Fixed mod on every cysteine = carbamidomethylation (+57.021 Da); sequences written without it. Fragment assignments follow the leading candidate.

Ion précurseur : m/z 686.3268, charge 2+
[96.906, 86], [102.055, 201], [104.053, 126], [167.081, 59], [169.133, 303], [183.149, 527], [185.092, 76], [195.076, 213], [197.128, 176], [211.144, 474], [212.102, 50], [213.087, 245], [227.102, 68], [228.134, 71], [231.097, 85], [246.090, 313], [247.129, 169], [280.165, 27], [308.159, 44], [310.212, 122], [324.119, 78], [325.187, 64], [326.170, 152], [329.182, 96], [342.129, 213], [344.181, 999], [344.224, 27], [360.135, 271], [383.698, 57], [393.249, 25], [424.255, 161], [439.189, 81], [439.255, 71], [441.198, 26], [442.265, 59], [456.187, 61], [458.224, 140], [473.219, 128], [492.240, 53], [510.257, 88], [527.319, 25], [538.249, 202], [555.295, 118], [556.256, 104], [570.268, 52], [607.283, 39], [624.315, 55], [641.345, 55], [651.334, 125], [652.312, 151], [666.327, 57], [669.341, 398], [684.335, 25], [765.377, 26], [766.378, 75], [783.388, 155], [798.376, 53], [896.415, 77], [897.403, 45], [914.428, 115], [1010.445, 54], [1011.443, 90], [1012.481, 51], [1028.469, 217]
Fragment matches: 102.055 a1 | 104.053 immonium M | 169.133 int(PV-CO) | 183.149 int(PL-CO) | 197.128 int(PV) | 211.144 int(PL) | 212.102 int(NP) | 213.087 b2-H2O | 227.102 int(EP) | 228.134 int(LN) | 231.097 b2 | 246.090 int(NM) | 247.129 y2 | 310.212 int(PVL) | 325.187 int(NPL) | 326.170 y3-H2O | 342.129 b3-H2O | 344.181 y3 | 360.135 b3 | 424.255 int(PVLN) | 439.255 int(EPVL) | 441.198 y4-NH3 | 458.224 y4 | 473.219 int(LNMN) | 538.249 b5-H2O | 555.295 int(PVLNM) | 556.256 b5 | 641.345 a6 | 651.334 b6-H2O | 669.341 b6 | 765.377 b7-H2O | 783.388 b7 | 798.376 y7-H2O | 896.415 b8-H2O | 897.403 b8-NH3 | 914.428 b8 | 1011.443 b9-NH3 | 1028.469 b9
Top candidate: ETEPVLNMNPLD
Confidence: very strong
Could also be: none in contention
Monoisotopic mass: 1370.6388 Da
Explained intensity: 80%
Bond coverage: 8 of 11

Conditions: Species of origin: Phormidium sp. OSCR. Sample conditions: material: cell pellet; treatment: 13C-bicarbonate (2% 13C); setting: stirred photobioreactor, 16:8 h light:dark. Digest: trypsin. Fragment spectra were generated by HCD and measured on Q Exactive.